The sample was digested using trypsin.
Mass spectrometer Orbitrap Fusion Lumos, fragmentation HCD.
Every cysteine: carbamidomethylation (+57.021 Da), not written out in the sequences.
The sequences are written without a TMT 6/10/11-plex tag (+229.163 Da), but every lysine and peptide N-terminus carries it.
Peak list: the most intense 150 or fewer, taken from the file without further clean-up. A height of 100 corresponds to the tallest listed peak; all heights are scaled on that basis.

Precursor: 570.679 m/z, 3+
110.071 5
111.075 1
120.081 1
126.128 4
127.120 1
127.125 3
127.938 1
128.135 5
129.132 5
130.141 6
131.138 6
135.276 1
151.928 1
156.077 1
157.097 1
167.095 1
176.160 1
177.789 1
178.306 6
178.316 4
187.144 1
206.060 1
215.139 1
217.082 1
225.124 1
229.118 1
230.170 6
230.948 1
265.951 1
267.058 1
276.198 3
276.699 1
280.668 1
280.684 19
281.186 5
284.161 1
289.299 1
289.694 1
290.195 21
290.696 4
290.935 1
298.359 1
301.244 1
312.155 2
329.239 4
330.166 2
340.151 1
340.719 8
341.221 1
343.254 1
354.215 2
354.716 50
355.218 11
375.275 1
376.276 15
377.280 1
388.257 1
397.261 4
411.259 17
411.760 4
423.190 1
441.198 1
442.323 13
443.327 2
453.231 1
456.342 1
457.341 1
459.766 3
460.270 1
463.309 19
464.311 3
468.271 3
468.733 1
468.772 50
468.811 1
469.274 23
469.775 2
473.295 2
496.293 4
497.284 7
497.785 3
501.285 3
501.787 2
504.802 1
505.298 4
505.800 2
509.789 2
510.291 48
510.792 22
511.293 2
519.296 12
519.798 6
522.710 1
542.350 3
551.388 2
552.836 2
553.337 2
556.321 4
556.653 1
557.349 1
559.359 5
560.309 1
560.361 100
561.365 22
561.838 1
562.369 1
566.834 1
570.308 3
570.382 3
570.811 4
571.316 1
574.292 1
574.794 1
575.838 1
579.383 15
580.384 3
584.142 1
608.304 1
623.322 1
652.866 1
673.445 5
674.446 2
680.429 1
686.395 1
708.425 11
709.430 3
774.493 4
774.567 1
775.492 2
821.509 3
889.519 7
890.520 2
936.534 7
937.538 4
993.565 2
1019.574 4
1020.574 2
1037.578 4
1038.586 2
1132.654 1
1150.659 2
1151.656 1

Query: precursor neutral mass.
M = (m/z − 1.00728) × 3 = 1709.015 Da.

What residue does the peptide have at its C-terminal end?
Residue: lysine (K).

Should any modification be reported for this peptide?
No reportable modification.

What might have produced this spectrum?
VLHELDTLPSK
Confidence in the match: high

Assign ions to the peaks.
110.071 [immonium H]; 111.075 [immonium H M+1]; 126.128 [reporter ion]; 127.120 [reporter ion]; 127.125 [reporter ion]; 128.135 [reporter ion]; 129.132 [reporter ion]; 130.141 [reporter ion]; 131.138 [reporter ion]; 187.144 [internal TL-CO]; 215.139 [internal TL]; 217.082 [internal DT]; 229.118 [internal LD]; 230.170 [tag ion]; 280.684 [y3^2]; 281.186 [y3^2 M+1]; 290.195 [b3^2]; 290.696 [b3^2 M+1]; 301.244 [a1]; 312.155 [internal LDT-H2O]; 329.239 [b1]; 330.166 [internal LDT]; 354.716 [b4^2]; 355.218 [b4^2 M+1]; 376.276 [y1]; 377.280 [y1 M+1]; 411.259 [b5^2]; 411.760 [b5^2 M+1]; 442.323 [b2]; 443.327 [b2 M+1]; 459.766 [b6-H2O^2]; 460.270 [b6-H2O^2 M+1]; 463.309 [y2]; 464.311 [y2 M+1]; 468.772 [b6^2]; 469.274 [b6^2 M+1]; 469.775 [b6^2 M+2]; 510.291 [b7-H2O^2]; 510.792 [b7-H2O^2 M+1]; 511.293 [b7-H2O^2 M+2]; 519.296 [b7^2]; 519.798 [b7^2 M+1]; 542.350 [y3-H2O]; 551.388 [a3]; 560.361 [y3]; 561.365 [y3 M+1]; 562.369 [y3 M+2]; 566.834 [b8-H2O^2]; 575.838 [b8^2]; 579.383 [b3]; 580.384 [b3 M+1]; 673.445 [y4]; 674.446 [y4 M+1]; 680.429 [a4]; 708.425 [b4]; 709.430 [b4 M+1]; 774.493 [y5]; 775.492 [y5 M+1]; 821.509 [b5]; 889.519 [y6]; 890.520 [y6 M+1]; 936.534 [b6]; 937.538 [b6 M+1]; 1019.574 [b7-H2O]; 1020.574 [b7-H2O M+1]; 1037.578 [b7]; 1038.586 [b7 M+1]; 1132.654 [b8-H2O]; 1150.659 [b8]; 1151.656 [b8 M+1]